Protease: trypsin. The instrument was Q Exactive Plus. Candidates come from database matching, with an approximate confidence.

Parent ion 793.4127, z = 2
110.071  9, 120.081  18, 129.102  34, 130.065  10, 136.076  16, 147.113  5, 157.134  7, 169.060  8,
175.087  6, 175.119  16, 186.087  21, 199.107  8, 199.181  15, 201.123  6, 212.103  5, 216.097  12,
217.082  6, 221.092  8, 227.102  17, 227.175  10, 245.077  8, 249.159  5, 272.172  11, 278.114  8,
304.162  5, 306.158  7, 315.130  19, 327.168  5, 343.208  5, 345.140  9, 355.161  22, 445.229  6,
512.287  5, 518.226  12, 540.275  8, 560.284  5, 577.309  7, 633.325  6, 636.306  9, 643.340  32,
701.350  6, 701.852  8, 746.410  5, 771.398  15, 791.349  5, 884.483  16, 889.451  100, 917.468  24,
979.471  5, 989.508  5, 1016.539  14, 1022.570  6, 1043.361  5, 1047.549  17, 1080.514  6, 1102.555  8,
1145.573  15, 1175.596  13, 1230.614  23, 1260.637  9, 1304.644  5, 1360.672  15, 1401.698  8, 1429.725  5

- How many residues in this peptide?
  Residues: 13.

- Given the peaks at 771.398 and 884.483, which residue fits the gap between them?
  Spacing 113.085 -> leucine or isoleucine (L/I), residue mass 113.084.

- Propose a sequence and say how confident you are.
  ALPEQYIQPLEER (99%)

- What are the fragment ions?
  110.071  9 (?), 120.081  18 (?), 129.102  34 (?), 130.065  10 (?), 136.076  16 (immonium Y), 147.113  5 (?), 157.134  7 (a2), 169.060  8 (?),
175.087  6 (?), 175.119  16 (y1), 186.087  21 (?), 199.107  8 (?), 199.181  15 (?), 201.123  6 (?), 212.103  5 (?), 216.097  12 (?),
217.082  6 (?), 221.092  8 (?), 227.102  17 (?), 227.175  10 (?), 245.077  8 (?), 249.159  5 (?), 272.172  11 (?), 278.114  8 (?),
304.162  5 (y2), 306.158  7 (?), 315.130  19 (?), 327.168  5 (?), 343.208  5 (?), 345.140  9 (?), 355.161  22 (int. PEQ), 445.229  6 (?),
512.287  5 (?), 518.226  12 (int. PEQY), 540.275  8 (?), 560.284  5 (?), 577.309  7 (?), 633.325  6 (?), 636.306  9 (?), 643.340  32 (y5),
701.350  6 (y11(2+)), 701.852  8 (y11(2+) 13C), 746.410  5 (?), 771.398  15 (y6), 791.349  5 (?), 884.483  16 (y7), 889.451  100 (?), 917.468  24 (?),
979.471  5 (?), 989.508  5 (?), 1016.539  14 (?), 1022.570  6 (?), 1043.361  5 (?), 1047.549  17 (y8), 1080.514  6 (?), 1102.555  8 (?),
1145.573  15 (?), 1175.596  13 (y9), 1230.614  23 (?), 1260.637  9 (?), 1304.644  5 (y10), 1360.672  15 (?), 1401.698  8 (y11), 1429.725  5 (?)